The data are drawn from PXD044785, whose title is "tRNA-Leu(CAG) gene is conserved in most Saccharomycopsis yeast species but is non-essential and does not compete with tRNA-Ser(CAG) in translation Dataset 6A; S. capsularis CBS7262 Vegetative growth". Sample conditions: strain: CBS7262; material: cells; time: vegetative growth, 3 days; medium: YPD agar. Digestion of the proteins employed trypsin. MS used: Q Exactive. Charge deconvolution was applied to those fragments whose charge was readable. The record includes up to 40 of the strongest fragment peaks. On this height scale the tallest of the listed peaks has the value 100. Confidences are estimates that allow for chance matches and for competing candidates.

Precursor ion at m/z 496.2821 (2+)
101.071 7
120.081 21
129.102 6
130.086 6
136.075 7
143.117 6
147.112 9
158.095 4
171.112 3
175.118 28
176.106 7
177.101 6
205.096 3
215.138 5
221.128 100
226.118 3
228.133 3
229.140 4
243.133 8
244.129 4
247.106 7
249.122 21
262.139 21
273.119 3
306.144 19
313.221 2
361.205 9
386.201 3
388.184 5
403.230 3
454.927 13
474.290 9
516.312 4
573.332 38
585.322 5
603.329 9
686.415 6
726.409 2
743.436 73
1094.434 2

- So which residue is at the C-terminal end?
  R (arginine).

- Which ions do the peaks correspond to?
  175.118: y1 +R, 403.230: y3 +LD, 516.312: y4 +L, 573.332: y5 +G, 686.415: y6 +I, 743.436: y7 +G, 249.122: b2 +TF, 306.144: b3 +G, 273.119: y2-NH3, 386.201: y3-NH3, 726.409: y7-NH3, 221.128: a2, 143.117: int(GI-CO), 171.112: int(GI), 177.101: int(FG-CO), 205.096: int(FG), 228.133: int(GIG), 120.081: immonium F

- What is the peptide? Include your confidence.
  TFGIGLLDR
Match confidence: 99%

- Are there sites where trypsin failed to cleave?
  The peptide contains none.

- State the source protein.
  NADH:ubiquinone oxidoreductase intermediate-associated protein 30 domain-containing protein (DASC09_021150, A0AAV5QK95, Saccharomycopsis crataegensis), residues 199 to 207.